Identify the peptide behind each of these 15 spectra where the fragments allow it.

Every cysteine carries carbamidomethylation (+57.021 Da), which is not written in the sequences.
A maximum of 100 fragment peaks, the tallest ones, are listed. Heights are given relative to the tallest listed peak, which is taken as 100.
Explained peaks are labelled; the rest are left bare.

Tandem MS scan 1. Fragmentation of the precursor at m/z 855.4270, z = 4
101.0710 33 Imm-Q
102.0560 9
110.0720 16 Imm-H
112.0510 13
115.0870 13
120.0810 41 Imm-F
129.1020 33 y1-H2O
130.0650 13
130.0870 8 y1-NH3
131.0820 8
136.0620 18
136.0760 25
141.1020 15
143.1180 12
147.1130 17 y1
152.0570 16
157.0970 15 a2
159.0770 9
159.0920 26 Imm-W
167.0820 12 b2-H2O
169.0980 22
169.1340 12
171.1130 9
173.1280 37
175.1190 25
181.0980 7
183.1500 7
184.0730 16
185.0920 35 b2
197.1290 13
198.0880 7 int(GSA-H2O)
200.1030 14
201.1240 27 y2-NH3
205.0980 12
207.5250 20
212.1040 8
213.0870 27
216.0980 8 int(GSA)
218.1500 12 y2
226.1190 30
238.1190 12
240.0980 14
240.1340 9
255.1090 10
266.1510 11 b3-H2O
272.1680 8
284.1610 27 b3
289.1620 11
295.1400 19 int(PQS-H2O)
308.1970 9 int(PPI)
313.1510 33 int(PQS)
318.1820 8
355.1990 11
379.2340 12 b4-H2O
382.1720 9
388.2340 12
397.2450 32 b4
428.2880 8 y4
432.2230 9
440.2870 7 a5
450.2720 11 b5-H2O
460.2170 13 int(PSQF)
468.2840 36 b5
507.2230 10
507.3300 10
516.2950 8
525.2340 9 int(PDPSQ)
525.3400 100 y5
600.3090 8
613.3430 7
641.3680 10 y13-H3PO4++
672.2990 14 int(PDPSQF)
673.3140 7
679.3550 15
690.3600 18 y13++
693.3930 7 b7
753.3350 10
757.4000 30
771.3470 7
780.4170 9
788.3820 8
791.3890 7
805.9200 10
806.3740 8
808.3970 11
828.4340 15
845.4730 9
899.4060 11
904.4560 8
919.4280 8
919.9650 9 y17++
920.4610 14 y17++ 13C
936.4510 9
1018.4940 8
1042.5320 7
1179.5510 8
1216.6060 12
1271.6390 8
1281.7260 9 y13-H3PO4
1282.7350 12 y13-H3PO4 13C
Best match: SPVLAPQSWGGSAQPDPSQFPPTHGAIT(ph)PPIAK at M+2
Confidence: uncertain
Runners-up: SPVLAPQSWGGSAQPDPSQFPPT(ph)HGAITPPIAK at M+2 - uncertain

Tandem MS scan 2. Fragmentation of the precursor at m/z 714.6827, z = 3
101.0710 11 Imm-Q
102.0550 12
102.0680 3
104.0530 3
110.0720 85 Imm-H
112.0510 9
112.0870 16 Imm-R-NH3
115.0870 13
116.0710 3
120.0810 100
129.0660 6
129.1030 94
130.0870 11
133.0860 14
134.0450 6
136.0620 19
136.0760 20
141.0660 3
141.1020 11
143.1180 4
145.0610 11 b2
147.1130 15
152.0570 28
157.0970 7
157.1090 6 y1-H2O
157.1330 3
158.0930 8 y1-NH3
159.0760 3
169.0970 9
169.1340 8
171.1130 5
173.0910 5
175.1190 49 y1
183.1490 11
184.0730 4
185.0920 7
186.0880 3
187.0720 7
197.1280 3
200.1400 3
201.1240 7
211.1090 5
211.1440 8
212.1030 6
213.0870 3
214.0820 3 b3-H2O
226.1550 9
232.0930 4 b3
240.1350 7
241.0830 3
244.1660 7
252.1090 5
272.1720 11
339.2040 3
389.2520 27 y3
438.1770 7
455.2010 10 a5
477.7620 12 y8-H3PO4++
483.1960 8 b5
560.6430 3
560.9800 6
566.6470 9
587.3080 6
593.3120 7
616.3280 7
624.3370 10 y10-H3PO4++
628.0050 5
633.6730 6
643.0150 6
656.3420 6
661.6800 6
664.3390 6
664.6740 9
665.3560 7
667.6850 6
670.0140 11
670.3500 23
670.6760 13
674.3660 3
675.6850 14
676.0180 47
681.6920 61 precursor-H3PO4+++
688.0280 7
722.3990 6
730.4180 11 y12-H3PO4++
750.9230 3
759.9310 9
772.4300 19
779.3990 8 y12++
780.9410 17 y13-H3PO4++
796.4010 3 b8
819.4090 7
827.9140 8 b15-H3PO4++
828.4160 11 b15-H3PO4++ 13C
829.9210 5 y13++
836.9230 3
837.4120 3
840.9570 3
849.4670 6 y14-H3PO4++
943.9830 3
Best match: SGSNHTLVHRPS(ph)RQDLTR at M+1
Confidence: probable
Runners-up: none

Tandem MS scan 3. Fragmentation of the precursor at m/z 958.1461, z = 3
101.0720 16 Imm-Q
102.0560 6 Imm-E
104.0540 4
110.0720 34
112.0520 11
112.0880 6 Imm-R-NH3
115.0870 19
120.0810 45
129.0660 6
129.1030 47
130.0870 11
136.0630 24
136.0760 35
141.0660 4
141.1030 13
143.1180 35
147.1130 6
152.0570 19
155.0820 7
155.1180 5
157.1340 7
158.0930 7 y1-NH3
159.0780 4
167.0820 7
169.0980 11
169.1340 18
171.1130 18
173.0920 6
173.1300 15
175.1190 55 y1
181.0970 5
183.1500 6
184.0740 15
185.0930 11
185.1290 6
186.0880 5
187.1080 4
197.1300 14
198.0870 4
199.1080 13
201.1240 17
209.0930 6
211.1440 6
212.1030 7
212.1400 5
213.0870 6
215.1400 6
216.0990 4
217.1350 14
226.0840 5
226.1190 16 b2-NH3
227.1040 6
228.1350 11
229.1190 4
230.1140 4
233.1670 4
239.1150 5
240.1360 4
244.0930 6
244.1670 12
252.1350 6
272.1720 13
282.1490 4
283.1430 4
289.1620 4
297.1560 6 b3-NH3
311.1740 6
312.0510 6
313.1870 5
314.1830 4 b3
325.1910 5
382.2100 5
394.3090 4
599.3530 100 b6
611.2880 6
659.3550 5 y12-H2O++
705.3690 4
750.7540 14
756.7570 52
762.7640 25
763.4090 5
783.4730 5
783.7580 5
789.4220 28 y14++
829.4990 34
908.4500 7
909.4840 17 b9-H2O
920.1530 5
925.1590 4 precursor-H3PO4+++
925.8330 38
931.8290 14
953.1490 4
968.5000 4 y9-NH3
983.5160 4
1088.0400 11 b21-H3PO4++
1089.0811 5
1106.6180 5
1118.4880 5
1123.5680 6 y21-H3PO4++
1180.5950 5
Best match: KNATLAAEQT(ph)EGLERPPSAIDPEVVR at M+1
Confidence: outside chance
Runners-up: KNATLAAEQTEGLERPPS(ph)AIDPEVVR at M+1 - outside chance; KNAT(ph)LAAEQTEGLERPPSAIDPEVVR at M+1 - outside chance

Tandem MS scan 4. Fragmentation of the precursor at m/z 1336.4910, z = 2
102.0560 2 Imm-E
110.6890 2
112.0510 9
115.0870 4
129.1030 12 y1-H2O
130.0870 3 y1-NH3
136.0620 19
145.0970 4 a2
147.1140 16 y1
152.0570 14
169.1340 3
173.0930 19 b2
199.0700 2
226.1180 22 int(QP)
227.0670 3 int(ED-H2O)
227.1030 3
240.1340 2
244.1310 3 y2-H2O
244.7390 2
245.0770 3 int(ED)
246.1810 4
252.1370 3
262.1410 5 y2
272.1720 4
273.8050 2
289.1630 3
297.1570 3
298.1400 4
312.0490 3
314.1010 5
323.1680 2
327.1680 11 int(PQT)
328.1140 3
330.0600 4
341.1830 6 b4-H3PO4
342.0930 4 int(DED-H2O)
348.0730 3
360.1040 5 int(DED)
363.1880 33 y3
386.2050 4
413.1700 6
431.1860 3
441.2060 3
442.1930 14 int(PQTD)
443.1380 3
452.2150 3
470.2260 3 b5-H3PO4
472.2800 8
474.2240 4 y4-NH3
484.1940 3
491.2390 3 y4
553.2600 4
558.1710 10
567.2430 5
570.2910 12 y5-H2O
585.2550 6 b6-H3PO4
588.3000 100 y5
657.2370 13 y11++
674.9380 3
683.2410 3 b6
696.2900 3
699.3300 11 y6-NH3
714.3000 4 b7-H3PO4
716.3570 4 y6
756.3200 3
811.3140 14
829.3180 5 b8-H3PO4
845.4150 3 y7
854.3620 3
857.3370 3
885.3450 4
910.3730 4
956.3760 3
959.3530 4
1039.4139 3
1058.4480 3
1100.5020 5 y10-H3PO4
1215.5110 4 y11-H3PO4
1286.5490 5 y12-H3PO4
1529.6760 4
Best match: TAVS(ph)EDEDVEMADAS(ph)DEQPQTDK at M+2
Confidence: secure
Runners-up: none

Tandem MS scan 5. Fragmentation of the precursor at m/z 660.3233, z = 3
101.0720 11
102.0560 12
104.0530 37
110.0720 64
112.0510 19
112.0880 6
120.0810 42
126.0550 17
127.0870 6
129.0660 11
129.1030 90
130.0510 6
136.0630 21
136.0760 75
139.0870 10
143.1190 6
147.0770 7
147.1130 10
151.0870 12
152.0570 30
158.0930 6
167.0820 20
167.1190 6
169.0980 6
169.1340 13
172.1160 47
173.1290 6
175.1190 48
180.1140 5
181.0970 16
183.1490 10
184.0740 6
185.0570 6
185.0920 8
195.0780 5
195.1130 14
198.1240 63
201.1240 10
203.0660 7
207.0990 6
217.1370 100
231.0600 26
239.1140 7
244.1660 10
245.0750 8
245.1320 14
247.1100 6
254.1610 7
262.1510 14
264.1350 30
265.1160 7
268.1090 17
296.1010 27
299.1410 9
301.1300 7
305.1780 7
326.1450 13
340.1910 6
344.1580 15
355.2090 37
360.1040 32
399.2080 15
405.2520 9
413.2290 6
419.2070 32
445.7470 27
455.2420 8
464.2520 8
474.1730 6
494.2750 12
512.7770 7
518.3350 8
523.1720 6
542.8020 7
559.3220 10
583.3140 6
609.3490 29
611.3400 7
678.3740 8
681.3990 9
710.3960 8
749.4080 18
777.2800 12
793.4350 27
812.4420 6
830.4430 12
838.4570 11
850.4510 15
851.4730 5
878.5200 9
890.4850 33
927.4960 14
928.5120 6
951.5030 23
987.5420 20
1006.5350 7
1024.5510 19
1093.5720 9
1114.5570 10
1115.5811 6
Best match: none found

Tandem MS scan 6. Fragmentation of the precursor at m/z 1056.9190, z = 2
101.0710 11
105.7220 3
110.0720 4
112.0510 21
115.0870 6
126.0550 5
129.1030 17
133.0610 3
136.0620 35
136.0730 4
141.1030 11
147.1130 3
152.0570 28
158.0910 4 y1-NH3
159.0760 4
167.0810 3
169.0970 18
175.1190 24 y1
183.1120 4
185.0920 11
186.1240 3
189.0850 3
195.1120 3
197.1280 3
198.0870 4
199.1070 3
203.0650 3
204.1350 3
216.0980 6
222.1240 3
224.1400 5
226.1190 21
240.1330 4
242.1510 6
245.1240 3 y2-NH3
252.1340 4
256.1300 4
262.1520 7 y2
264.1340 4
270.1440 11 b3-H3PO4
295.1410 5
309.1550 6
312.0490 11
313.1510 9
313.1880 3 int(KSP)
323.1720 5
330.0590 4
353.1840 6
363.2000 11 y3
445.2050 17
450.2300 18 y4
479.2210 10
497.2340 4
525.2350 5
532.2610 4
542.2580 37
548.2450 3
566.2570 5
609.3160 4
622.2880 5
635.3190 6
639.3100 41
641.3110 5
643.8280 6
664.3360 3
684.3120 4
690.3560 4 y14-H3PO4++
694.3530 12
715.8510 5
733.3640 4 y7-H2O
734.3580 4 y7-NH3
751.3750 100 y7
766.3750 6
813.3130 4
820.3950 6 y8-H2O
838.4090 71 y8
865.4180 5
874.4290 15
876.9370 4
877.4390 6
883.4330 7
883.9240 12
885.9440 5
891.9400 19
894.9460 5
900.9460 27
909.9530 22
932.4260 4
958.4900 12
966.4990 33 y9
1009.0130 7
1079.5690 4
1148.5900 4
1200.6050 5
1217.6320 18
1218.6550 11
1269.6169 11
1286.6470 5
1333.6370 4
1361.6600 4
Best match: S(ph)SLT(ph)SGSS(ph)SIKSPGFSTSR
Confidence: outside chance
Runners-up: S(ph)SLTS(ph)GSS(ph)SIKSPGFSTSR - outside chance; S(ph)S(ph)LTSGSSS(ph)IKSPGFSTSR - outside chance; SS(ph)LTS(ph)GSS(ph)SIKSPGFSTSR - outside chance

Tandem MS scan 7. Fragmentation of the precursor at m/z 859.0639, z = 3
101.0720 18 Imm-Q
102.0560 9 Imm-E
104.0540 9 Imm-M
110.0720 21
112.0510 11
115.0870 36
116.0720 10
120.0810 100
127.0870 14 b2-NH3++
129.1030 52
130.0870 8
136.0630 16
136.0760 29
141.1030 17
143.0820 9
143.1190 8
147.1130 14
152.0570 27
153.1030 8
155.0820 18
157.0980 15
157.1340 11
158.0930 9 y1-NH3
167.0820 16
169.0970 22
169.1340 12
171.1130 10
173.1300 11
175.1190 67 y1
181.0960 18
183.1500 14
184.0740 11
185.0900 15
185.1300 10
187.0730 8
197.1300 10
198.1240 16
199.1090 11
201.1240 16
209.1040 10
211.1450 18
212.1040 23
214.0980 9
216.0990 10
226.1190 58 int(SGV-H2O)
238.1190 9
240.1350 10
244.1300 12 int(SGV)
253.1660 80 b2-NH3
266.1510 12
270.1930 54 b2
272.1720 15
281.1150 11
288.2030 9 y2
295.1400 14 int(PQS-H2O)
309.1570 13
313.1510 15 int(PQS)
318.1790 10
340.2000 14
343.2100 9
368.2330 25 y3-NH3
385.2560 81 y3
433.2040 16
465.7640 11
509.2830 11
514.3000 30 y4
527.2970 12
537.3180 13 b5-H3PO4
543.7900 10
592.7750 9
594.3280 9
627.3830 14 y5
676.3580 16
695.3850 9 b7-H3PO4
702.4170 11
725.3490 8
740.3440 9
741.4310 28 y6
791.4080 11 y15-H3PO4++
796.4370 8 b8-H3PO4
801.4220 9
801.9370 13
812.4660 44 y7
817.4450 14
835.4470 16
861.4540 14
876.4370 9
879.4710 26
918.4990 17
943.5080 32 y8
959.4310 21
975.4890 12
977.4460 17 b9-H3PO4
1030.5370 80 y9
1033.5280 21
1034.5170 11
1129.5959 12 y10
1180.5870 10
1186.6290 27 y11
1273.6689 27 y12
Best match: LRPTS(ph)GTTT(ph)PQSGVSMANLEPLR at M+2
Confidence: uncertain
Runners-up: LRPT(ph)SGTTT(ph)PQSGVSMANLEPLR at M+2 - outside chance; LRPTSGT(ph)TT(ph)PQSGVSMANLEPLR at M+2 - outside chance; LRPTSGTT(ph)T(ph)PQSGVSMANLEPLR at M+2 - outside chance

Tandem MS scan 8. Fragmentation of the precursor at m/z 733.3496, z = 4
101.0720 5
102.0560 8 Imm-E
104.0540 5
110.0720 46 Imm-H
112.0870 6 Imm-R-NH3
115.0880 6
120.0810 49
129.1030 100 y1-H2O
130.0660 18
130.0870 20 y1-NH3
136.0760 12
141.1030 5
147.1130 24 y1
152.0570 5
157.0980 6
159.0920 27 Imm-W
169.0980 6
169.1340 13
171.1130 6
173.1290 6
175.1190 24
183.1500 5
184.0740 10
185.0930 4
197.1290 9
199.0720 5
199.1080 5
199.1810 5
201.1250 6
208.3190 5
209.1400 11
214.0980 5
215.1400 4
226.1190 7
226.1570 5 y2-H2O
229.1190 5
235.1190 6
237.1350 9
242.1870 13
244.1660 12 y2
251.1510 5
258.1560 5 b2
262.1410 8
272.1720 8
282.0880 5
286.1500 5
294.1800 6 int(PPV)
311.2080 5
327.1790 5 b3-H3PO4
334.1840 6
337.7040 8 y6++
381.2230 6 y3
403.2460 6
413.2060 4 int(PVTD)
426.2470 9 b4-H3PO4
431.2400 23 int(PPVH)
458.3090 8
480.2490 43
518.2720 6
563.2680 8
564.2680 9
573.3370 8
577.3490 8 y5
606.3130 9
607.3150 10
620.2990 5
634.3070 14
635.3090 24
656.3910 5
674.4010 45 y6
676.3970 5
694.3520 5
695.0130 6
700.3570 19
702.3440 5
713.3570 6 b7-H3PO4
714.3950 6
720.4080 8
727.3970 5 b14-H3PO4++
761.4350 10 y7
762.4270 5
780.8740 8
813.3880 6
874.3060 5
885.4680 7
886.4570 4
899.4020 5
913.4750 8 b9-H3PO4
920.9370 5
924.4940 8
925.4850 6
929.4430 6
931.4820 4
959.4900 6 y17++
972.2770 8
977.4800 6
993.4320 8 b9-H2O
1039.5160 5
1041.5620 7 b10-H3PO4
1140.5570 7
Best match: RTS(ph)VSAESLKPVTDNSDNWSPPVHPK at M+2
Confidence: uncertain
Runners-up: RTSVS(ph)AESLKPVTDNSDNWSPPVHPK at M+2 - outside chance; RT(ph)SVSAESLKPVTDNSDNWSPPVHPK at M+2 - outside chance

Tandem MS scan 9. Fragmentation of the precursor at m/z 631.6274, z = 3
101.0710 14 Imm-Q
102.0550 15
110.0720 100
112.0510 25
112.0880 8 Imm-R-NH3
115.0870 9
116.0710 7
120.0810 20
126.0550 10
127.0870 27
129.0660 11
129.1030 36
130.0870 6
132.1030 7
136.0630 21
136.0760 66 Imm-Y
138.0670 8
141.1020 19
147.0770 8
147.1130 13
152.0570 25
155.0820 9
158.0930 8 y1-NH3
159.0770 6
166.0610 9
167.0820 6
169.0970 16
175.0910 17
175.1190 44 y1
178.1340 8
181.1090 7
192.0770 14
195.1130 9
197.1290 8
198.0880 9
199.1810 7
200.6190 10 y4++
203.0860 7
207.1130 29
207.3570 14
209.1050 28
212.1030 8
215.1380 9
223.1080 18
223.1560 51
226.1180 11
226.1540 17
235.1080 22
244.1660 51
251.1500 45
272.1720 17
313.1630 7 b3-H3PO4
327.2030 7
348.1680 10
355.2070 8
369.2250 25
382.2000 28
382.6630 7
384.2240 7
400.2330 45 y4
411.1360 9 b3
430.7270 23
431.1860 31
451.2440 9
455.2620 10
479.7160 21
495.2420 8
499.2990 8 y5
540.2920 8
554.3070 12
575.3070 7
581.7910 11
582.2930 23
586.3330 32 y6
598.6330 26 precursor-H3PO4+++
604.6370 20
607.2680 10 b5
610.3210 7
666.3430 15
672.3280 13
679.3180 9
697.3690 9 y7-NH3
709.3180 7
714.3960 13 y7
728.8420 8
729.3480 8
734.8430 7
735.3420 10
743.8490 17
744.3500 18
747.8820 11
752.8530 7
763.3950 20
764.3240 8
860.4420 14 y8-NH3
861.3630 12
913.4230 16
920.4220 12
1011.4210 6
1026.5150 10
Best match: SRS(ph)PVYGTSYQSVPAGR at M+1
Confidence: uncertain
Runners-up: S(ph)RSPVYGTSYQSVPAGR at M+1 - outside chance; SRSPVY(ph)GTSYQSVPAGR at M+1 - outside chance

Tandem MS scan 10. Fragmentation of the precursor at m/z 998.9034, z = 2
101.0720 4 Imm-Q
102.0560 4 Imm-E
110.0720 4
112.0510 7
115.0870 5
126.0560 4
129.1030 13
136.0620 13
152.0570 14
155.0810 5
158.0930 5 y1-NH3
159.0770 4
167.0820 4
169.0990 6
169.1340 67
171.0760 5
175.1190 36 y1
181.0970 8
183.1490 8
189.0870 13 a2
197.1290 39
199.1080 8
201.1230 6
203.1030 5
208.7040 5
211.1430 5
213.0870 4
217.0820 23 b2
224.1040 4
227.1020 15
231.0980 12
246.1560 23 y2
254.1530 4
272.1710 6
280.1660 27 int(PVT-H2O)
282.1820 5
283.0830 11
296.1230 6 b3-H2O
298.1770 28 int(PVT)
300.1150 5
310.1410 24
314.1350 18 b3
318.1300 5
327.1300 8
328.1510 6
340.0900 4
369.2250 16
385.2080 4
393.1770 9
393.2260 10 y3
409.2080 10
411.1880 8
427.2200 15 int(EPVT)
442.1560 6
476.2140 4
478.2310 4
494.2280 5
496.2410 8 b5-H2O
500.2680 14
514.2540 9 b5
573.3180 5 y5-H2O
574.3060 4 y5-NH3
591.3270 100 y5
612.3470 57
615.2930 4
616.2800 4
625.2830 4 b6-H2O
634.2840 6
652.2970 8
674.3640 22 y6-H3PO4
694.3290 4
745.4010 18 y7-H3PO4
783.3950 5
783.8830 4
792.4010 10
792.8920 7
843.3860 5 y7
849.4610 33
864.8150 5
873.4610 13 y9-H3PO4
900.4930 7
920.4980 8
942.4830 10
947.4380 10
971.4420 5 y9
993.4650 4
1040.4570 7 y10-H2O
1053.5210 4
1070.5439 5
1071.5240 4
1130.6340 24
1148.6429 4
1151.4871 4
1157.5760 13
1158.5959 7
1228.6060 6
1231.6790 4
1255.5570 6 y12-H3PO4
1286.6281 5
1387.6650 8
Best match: SEPVTES(ph)QSGAAT(ph)PTFAR at M+1
Confidence: uncertain
Runners-up: SEPVTESQS(ph)GAAT(ph)PTFAR at M+1 - uncertain

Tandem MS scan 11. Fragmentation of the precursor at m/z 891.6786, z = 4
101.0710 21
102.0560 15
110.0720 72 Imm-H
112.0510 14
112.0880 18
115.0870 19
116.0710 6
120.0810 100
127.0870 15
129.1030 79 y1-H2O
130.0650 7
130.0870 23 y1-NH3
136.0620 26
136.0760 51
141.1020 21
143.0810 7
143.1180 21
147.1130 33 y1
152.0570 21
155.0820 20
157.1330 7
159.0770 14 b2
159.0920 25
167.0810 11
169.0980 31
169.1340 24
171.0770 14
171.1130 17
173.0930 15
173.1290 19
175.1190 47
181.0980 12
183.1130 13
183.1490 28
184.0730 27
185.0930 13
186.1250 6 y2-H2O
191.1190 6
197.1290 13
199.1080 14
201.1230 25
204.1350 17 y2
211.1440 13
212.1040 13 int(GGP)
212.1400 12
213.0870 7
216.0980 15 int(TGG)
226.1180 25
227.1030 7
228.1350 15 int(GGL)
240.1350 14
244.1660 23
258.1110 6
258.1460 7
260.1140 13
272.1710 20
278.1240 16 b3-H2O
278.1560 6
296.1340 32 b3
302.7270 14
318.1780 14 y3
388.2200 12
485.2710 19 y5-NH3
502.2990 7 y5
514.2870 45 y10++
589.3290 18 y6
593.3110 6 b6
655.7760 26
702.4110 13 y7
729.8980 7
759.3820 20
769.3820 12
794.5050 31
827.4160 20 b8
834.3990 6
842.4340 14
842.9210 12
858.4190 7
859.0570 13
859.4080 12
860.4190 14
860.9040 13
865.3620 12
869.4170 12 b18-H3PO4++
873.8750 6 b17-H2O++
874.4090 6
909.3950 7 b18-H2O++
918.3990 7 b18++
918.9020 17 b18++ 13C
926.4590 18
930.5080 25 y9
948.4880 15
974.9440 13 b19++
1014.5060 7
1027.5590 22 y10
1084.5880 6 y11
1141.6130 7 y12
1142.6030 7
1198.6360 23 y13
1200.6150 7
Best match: ASHPSLPHPPMS(ph)PSSSSAISTGGLGGGPPMLSALNGK at M+2
Confidence: favoured
Runners-up: ASHPSLPHPPMSPS(ph)SSSAISTGGLGGGPPMLSALNGK at M+2 - outside chance; ASHPSLPHPPMSPSSS(ph)SAISTGGLGGGPPMLSALNGK at M+2 - outside chance; ASHPSLPHPPMSPSS(ph)SSAISTGGLGGGPPMLSALNGK at M+2 - outside chance

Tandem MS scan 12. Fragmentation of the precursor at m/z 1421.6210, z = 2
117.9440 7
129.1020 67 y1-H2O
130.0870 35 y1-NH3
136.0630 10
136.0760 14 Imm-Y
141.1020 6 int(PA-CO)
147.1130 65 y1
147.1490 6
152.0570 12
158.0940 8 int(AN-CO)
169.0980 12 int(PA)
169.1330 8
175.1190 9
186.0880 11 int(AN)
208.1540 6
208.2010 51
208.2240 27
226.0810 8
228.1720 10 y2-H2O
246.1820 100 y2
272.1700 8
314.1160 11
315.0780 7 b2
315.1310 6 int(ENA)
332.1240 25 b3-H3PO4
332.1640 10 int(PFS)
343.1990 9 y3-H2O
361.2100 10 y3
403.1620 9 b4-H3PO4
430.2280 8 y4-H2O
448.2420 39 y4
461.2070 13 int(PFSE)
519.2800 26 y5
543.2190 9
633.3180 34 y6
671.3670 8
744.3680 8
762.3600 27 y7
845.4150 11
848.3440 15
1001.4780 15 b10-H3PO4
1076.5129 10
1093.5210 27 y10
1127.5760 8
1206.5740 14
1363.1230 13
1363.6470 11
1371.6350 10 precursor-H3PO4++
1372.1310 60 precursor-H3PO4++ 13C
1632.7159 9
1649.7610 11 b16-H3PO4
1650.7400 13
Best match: S(ph)FDASAANVRPFSESTPAYENASDVK at M+2
Confidence: favoured
Runners-up: S(ph)FDASAAN(deam)VRPFSESTPAYENASDVK at M+1 - outside chance; SFDAS(ph)AANVRPFSESTPAYENASDVK at M+2 - outside chance

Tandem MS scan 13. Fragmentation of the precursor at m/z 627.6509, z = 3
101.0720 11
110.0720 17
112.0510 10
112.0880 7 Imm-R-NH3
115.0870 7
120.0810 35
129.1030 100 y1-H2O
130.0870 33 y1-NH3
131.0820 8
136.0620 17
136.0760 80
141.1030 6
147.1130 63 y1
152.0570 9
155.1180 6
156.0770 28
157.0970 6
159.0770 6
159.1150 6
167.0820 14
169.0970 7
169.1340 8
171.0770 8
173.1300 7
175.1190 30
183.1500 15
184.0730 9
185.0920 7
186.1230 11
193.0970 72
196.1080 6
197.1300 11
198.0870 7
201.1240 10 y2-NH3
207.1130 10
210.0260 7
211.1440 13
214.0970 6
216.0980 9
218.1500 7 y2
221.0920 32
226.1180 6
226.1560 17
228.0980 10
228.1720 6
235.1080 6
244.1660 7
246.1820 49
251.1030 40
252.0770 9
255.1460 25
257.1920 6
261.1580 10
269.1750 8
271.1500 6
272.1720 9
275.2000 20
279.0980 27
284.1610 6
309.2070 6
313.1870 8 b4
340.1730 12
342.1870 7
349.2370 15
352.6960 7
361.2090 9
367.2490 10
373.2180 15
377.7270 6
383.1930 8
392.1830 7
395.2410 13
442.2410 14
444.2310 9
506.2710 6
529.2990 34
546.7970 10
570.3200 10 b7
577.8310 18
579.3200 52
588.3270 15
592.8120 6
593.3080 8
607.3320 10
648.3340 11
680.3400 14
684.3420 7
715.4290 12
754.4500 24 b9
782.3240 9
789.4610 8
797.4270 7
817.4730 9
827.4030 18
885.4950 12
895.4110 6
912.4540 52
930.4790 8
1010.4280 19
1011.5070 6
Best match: AVAAGVTLADIERS(ph)LDAK at M+1
Confidence: outside chance
Runners-up: none

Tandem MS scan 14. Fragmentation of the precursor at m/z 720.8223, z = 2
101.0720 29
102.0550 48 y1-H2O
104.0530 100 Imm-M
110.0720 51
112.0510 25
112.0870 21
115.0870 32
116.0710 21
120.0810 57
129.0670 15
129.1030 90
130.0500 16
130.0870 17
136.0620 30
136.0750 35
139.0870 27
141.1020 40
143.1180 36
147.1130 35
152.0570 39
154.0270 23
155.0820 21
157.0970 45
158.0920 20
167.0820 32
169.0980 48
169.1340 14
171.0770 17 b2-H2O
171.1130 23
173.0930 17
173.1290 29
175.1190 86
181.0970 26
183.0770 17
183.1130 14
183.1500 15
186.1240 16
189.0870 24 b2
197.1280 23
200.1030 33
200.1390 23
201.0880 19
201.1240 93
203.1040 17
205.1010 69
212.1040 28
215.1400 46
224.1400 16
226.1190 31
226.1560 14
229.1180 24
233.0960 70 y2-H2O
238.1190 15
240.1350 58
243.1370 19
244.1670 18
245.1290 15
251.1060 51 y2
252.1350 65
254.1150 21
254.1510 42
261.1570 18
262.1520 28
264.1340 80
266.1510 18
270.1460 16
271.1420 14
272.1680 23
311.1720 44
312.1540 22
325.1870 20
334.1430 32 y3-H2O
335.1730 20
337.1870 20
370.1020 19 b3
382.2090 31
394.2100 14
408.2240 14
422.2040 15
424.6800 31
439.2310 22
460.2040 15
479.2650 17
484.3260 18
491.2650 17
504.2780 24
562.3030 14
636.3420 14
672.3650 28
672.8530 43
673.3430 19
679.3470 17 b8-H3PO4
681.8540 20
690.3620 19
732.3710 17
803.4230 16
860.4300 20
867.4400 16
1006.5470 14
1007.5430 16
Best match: TST(ph)PAPAAAAGLTMT
Confidence: outside chance
Runners-up: none

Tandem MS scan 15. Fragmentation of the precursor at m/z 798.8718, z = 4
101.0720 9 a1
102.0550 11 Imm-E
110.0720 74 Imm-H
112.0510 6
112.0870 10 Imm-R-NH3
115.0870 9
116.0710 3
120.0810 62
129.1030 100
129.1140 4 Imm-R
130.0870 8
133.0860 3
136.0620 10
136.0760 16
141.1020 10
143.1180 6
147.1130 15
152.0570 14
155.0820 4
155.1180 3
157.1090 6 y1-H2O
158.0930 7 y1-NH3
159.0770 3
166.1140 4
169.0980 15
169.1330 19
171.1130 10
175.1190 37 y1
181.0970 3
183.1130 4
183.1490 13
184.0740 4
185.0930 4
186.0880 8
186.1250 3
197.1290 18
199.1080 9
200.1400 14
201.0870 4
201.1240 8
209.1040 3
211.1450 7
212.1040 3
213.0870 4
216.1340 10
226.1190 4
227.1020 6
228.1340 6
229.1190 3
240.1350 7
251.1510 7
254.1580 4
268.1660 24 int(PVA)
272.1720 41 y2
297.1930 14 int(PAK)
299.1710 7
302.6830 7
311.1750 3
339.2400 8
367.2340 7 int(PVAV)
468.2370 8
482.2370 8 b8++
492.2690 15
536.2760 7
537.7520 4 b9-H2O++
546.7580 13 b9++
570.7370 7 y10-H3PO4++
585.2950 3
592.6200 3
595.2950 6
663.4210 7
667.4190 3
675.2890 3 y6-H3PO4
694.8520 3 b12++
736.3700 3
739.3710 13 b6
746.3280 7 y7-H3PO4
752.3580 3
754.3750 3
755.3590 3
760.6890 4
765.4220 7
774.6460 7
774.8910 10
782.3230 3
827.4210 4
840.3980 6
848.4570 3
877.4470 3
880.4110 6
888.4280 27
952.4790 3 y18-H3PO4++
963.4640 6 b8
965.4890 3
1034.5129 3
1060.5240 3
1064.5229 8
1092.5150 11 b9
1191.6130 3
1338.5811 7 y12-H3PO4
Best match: QLRPEDSHEPAKPVAVPTPCHASSCS(ph)PR at M+2
Confidence: favoured
Runners-up: QLRPEDSHEPAKPVAVPTPCHAS(ph)SCSPR at M+2 - outside chance; QLRPEDSHEPAKPVAVPTPCHASS(ph)CSPR at M+2 - outside chance

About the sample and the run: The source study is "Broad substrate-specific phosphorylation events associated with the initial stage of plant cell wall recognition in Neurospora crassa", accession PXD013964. Organism of origin: Neurospora crassa. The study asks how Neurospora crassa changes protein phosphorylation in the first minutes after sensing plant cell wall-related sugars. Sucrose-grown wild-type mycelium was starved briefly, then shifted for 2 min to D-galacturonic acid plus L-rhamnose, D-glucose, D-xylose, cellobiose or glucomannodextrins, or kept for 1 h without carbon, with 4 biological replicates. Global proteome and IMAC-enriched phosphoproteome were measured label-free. Protein digestion was performed with trypsin. MS instrument: Q Exactive.